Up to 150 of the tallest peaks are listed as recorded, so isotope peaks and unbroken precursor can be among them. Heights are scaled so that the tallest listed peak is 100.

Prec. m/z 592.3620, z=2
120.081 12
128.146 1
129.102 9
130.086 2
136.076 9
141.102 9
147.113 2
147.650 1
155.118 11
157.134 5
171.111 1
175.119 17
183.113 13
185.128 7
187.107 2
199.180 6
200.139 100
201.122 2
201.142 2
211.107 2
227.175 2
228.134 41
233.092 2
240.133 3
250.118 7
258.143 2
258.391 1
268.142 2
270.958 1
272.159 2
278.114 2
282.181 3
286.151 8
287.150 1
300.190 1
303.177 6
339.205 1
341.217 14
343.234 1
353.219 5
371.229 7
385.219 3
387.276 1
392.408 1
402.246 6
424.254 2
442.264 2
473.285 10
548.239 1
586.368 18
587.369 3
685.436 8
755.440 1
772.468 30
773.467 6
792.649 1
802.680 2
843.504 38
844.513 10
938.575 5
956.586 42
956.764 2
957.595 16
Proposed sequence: NILASVLAVQR
ID confidence: 99%
Mods: none | Formula: C52H94N16O15 | Error: +0.8 ppm | Intensity explained: 80% | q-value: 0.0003 | Species: Treponema denticola | Observed mass: 1182.709 Da | Order taken from the database: N1-I2
Assignments: 175.119 -> y1, 303.177 -> y2, 402.246 -> y3, 473.285 -> y4, 586.368 -> y5, 685.436 -> y6, 772.468 -> y7, 843.504 -> y8, 956.586 -> y9, 228.134 -> b2, 341.217 -> b3, 286.151 -> y2-NH3, 385.219 -> y3-NH3, 755.440 -> y7-NH3, 938.575 -> y9-H2O, 211.107 -> b2-NH3, 200.139 -> a2, 157.134 -> int(LA-CO), 171.111 -> int(AV), 185.128 -> int(LA), 187.107 -> int(SV), 199.180 -> int(IL-CO), 227.175 -> int(IL), 240.133 -> int(ASV-H2O), 258.143 -> int(ASV), 272.159 -> int(LAS), 282.181 -> int(SVL-H2O), 300.190 -> int(SVL), 371.229 -> int(LASV), 201.142 -> a2 isotope, 587.369 -> y5 isotope, 773.467 -> y7 isotope, 844.513 -> y8 isotope, 957.595 -> y9 isotope

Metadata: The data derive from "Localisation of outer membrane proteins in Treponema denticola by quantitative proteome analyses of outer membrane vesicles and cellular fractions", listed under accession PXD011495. The origin of the sample is Treponema denticola ATCC 35405. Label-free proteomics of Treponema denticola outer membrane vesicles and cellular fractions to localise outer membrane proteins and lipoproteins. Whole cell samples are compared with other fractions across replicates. Recorded for this sample: strain: ATCC 35405. enzyme=trypsin. Spectra were acquired on Q Exactive.